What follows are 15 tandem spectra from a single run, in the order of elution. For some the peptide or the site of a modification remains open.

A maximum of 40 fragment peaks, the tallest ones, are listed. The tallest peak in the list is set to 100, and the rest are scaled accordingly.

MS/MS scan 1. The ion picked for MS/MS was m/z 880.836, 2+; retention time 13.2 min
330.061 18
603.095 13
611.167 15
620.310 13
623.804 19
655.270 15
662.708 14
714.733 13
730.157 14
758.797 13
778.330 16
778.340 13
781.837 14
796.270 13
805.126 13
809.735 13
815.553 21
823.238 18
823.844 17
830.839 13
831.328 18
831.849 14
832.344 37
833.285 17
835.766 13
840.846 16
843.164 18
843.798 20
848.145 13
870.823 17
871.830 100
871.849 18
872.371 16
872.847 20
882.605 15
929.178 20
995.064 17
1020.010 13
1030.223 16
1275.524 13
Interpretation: EDGSSKS(+79.97)PDC(+57.02)PVC(+57.02)SR
Chance of being right: 0.55
Measured neutral mass: 1759.657 Da
Labelled peaks: 778.33 y6, 758.80 y13++, 831.85 prec-H3PO4++, 871.83 prec-H2O++

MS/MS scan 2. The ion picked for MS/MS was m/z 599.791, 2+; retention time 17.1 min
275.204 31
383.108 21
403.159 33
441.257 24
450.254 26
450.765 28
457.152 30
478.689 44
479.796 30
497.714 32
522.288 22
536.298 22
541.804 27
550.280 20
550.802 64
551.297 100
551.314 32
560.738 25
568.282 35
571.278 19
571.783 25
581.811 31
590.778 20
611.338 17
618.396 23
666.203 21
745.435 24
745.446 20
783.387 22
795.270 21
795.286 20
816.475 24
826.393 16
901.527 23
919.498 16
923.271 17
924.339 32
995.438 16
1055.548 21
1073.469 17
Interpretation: GS(+79.97)GTAEVELKK
Chance of being right: 0.50
Other contenders: GSGT(+79.97)AEVELKK, 0.35
Localization is not certain.
Measured neutral mass: 1197.567 Da
Labelled peaks, assuming the first: 275.20 y2, 745.45 y6, 816.48 y7, 571.28 y10++, 522.29 y10-H3PO4++, 826.39 b9-H3PO4, 550.80 prec-H3PO4++, 590.78 prec-H2O++, 571.78 y10++ M+1

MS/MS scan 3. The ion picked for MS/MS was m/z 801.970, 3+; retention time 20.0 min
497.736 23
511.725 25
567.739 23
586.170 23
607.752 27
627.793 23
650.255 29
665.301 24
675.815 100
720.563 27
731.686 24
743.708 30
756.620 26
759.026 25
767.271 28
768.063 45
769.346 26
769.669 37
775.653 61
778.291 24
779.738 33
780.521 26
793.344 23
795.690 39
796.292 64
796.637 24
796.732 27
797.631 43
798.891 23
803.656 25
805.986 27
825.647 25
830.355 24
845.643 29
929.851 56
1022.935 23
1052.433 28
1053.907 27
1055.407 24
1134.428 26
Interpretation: HC(+57.02)FTSPDY(+79.97)QQQC(+57.02)HEMAER
Chance of being right: 0.60
Measured neutral mass: 2402.888 Da
Labelled peaks: 929.85 y14++, 1053.91 y16++, 650.26 y10-NH3++, 796.29 prec-NH3+++

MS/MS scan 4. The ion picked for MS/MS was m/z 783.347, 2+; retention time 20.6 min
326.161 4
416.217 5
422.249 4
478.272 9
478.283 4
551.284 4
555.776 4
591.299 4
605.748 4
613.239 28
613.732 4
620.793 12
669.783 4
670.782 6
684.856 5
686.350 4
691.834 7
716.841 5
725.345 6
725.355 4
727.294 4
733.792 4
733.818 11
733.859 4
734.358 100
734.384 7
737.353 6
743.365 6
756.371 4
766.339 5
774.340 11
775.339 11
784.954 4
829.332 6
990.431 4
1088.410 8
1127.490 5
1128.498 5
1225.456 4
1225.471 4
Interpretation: NIIHGSDSVES(+79.97)AEK
Chance of being right: 0.75
Other contenders: NIIHGSDS(+79.97)VESAEK, 0.15
Localization is not certain.
Measured neutral mass: 1564.679 Da
Labelled peaks, assuming the first: 829.33 y7, 1088.41 y10, 1225.47 y11, 613.24 y11++, 669.78 y12++, 478.27 b4, 737.35 b7, 416.22 y4-H3PO4, 990.43 y10-H3PO4, 1127.49 y11-H3PO4, 620.79 y12-H3PO4++, 734.36 prec-H3PO4++, 774.34 prec-H2O++, 1128.50 y11-H3PO4 M+1

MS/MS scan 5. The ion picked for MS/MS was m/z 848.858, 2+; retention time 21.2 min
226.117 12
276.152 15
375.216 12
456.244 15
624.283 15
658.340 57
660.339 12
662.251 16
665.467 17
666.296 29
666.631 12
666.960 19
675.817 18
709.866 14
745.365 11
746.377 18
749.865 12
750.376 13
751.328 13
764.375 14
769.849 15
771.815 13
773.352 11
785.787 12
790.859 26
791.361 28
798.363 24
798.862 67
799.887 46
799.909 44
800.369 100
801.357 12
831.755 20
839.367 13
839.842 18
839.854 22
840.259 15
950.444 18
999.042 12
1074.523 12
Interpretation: S(+79.97)SGHSSSELSPDAVEK
Chance of being right: 0.60
Other contenders: SSGHS(+79.97)SSELSPDAVEK, 0.20; SSGHSS(+79.97)SELSPDAVEK, 0.05
Localization is not certain.
Measured neutral mass: 1695.701 Da
Labelled peaks, assuming the first: 276.15 y2, 375.22 y3, 658.34 y6, 745.37 y7, 1074.52 y10, 839.85 prec-H2O++

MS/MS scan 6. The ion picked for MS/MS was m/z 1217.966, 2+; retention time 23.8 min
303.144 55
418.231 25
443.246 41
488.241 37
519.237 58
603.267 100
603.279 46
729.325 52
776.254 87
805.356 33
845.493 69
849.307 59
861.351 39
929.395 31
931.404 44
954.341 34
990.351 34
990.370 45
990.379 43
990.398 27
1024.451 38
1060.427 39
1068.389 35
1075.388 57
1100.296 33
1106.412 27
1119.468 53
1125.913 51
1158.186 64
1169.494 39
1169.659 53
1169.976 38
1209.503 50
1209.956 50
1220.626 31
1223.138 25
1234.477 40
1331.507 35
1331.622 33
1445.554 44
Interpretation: VSVC(+57.02)AETY(+79.97)NPDEEEEDTDPR
Chance of being right: 0.80
Other contenders: VSVC(+57.02)AET(+79.97)YNPDEEEEDTDPR, 0.05
Localization is not certain.
Measured neutral mass: 2433.917 Da
Labelled peaks, assuming the first: 488.24 y4, 603.28 y5, 861.35 y7, 990.40 y8, 1234.48 y10, 1331.51 y11, 1075.39 y17++, 990.37 b8, 1445.55 b12, 729.33 b7-H2O

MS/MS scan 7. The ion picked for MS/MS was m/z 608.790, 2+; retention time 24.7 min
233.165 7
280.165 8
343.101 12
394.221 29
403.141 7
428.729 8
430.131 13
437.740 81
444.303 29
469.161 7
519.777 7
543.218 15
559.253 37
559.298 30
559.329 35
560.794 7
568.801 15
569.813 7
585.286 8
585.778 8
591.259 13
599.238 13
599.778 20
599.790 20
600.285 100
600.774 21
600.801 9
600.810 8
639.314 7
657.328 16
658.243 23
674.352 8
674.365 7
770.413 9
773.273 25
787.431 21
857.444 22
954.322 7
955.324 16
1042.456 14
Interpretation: VY(+79.97)SLDDIRR
Chance of being right: 0.99
Monoisotopic mass: 1215.5649 Da
Cleavages seen: 7 of 8
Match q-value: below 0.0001
Measured neutral mass: 1215.565 Da
Order not shown by the fragments: I7-R8
Labelled peaks: 444.30 y3, 559.33 y4, 280.17 y4++, 674.35 y5, 787.43 y6, 394.22 y6++, 437.74 y7++, 559.25 y8++, 343.10 b2, 430.13 b3, 543.22 b4, 658.24 b5, 773.27 b6, 1042.46 b8, 657.33 y5-NH3, 770.41 y6-NH3, 857.44 y7-NH3, 428.73 y7-H2O++, 599.79 prec-H2O++, 600.29 prec-NH3++

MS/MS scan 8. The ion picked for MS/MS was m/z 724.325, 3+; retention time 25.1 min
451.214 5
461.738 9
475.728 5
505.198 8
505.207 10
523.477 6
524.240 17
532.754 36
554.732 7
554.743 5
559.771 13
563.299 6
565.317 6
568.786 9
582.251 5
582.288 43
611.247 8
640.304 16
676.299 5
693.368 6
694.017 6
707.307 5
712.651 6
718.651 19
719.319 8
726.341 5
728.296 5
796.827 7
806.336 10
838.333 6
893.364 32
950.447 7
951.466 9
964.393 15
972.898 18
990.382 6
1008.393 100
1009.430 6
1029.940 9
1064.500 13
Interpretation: LLEAHEEQNVDSY(+79.97)TESVK
Chance of being right: 0.90
Monoisotopic mass: 2169.9467 Da
Cleavages seen: 8 of 17
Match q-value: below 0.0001
Measured neutral mass: 2169.953 Da
Order not shown by the fragments: E3-E6, E7-Q8, T14-K18
Labelled peaks: 563.30 y5, 806.34 y6, 893.36 y7, 1008.39 y8, 611.25 y10++, 972.90 y16++, 693.37 b6, 950.45 b8, 475.73 b8++, 1064.50 b9, 532.75 b9++, 582.29 b10++, 990.38 y8-H2O, 964.39 y16-NH3++, 524.24 b9-NH3++, 718.65 prec-NH3+++

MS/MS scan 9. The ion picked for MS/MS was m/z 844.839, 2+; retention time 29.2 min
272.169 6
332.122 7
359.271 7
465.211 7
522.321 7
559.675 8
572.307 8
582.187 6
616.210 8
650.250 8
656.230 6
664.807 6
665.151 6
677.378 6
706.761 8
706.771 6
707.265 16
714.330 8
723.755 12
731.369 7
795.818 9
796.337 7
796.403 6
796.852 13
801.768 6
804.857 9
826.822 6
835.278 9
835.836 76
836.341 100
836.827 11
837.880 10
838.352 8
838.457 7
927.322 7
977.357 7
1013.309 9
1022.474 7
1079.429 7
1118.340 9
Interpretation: ERY(+79.97)SY(+79.97)VC(+57.02)PDLVK
Chance of being right: 0.45
Other contenders: ERYS(+79.97)Y(+79.97)VC(+57.02)PDLVK, 0.40
Localization is not certain.
Measured neutral mass: 1687.663 Da
Labelled peaks, assuming the first: 359.27 y3, 731.37 y6, 616.21 b4, 1118.34 b7, 559.68 b7++, 835.84 prec-H2O++, 836.34 prec-NH3++

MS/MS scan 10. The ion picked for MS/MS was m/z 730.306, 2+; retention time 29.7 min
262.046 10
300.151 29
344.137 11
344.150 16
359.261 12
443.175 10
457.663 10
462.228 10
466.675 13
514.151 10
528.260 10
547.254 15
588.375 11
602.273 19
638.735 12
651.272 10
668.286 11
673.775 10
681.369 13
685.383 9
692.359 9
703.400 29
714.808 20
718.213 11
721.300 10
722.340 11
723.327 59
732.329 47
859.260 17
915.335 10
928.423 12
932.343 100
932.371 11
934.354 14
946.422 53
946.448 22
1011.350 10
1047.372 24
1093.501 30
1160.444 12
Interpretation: ALDLDPENDSY(+79.97)K
Chance of being right: 0.85
Monoisotopic mass: 1458.5916 Da
Cleavages seen: 3 of 11
Measured neutral mass: 1458.597 Da
Order not shown by the fragments: A1-D3, P6-K12
Labelled peaks: 932.34 y7, 466.68 y7++, 1047.37 y8, 1160.44 y9, 300.15 b3, 528.26 b5, 457.66 y7-H2O++, 721.30 prec-H2O++

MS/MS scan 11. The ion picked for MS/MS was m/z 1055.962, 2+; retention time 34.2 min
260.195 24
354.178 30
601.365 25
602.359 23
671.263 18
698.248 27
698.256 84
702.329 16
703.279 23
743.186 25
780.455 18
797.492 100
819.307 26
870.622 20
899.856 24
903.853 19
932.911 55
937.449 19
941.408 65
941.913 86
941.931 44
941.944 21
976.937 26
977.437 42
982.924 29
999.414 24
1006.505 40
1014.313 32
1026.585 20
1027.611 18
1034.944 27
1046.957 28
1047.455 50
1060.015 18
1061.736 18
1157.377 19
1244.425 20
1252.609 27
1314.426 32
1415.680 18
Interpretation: TGAPQY(+79.97)GSY(+79.97)GTAPVNLNIK
Chance of being right: 0.65
Other contenders: TGAPQY(+79.97)GS(+79.97)YGTAPVNLNIK, 0.25
Localization is not certain.
Measured neutral mass: 2109.909 Da
Labelled peaks, assuming the first: 260.20 y2, 601.37 y5, 797.49 y7, 1026.59 y10, 941.41 y16++, 976.94 y17++, 698.26 b6, 1314.43 b12, 780.46 y7-NH3, 1252.61 y11-NH3, 932.91 y16-NH3++, 1046.96 prec-H2O++, 1047.46 prec-NH3++, 354.18 int GAPQ, 941.91 y16++ M+1, 977.44 y17++ M+1

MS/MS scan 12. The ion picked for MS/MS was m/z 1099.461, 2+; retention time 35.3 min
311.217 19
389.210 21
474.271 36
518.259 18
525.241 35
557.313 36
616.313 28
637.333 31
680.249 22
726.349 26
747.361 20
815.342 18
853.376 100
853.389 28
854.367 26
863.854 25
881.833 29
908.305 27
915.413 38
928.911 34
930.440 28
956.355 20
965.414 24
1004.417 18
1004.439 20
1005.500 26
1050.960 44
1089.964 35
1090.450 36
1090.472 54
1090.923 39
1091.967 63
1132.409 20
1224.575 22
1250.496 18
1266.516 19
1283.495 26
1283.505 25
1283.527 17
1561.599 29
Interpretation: FVINYDYPNSSEDY(+79.97)VHR
Chance of being right: 0.35
Other contenders: FVINYDYPNSS(+79.97)EDYVHR, 0.20; FVINYDYPNS(+79.97)SEDYVHR, 0.05
Localization is not certain.
Measured neutral mass: 2196.907 Da
Labelled peaks, assuming the first: 1283.51 y10, 1561.60 y12, 474.27 b4, 637.33 b5, 1090.45 prec-H2O++

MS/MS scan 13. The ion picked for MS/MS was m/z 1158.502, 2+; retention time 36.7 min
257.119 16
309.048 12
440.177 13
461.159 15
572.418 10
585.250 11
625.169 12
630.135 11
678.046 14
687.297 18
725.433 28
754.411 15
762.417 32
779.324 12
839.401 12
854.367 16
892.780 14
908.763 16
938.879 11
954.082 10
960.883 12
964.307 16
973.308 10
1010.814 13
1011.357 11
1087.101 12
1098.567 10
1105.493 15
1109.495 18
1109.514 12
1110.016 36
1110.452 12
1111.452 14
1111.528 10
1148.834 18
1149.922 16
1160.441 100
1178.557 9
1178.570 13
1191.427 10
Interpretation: GSDNSSYDEALS(+79.97)PTSPGPLSVR
Chance of being right: 0.25
Other contenders: GSDNSSYDEALSPTS(+79.97)PGPLSVR, 0.15; GSDNSSY(+79.97)DEALSPTSPGPLSVR, 0.15
Localization is not certain.
Measured neutral mass: 2314.989 Da
Labelled peaks, assuming the first: 725.43 y7, 461.16 b5, 1109.51 prec-H3PO4++

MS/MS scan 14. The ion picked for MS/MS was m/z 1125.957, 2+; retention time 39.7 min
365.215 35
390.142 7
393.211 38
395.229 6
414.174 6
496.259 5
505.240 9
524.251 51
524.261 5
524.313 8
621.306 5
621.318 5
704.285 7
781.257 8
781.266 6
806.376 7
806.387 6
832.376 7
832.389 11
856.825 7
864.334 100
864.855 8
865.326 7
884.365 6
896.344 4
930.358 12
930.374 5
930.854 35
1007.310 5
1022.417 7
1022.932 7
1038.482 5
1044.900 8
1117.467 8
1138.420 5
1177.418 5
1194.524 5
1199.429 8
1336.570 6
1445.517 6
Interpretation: (-17.03)-QPAIMPGQSYGLEDGSC(+57.02)SY(+79.97)K
Chance of being right: 0.70
Other contenders: (-17.03)-QPAIMPGQSYGLEDGSC(+57.02)S(+79.97)YK, 0.10; (-17.03)-QPAIMPGQSYGLEDGS(+79.97)C(+57.02)SYK, 0.10
Localization is not certain.
Measured neutral mass: 2249.899 Da
Labelled peaks, assuming the first: 390.14 y2, 781.26 y6, 1138.42 y9, 1445.52 y12, 864.33 y15++, 393.21 b4, 524.25 b5, 621.31 b6, 806.39 b8, 1007.31 y8-H2O, 1177.42 y10-H2O, 1038.48 b10-H2O, 496.26 a5

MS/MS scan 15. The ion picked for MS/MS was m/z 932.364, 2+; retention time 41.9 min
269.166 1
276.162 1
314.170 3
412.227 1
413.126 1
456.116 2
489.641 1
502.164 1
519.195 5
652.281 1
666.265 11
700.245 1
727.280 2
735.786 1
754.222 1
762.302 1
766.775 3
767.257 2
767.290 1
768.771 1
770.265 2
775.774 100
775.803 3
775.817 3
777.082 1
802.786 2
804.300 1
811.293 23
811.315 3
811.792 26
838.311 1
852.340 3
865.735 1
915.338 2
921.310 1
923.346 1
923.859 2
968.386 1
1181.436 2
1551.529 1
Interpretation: ELAPY(+79.97)DENWFY(+79.97)TR
Chance of being right: 0.65
Other contenders: ELAPY(+79.97)DENWFYT(+79.97)R, 0.25
Localization is not certain.
Measured neutral mass: 1862.713 Da
Labelled peaks, assuming the first: 276.16 y2, 519.20 y3, 666.27 y4, 852.34 y5, 775.77 y10++, 811.29 y11++, 314.17 b3, 502.16 y3-NH3, 766.78 y10-H2O++, 767.26 y10-NH3++, 802.79 y11-NH3++, 923.35 prec-H2O++, 456.12 int PY(+79.97)D, 811.79 y11++ M+1

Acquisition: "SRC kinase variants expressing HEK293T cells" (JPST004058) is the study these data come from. This one is from Homo sapiens. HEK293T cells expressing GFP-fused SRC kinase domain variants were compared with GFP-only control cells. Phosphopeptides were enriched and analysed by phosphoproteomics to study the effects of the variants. Experimental condition: strain: HEK293T; material: cell lysate; extract: TiO2 phosphopeptide enrichment. Peptides were generated by digestion with trypsin.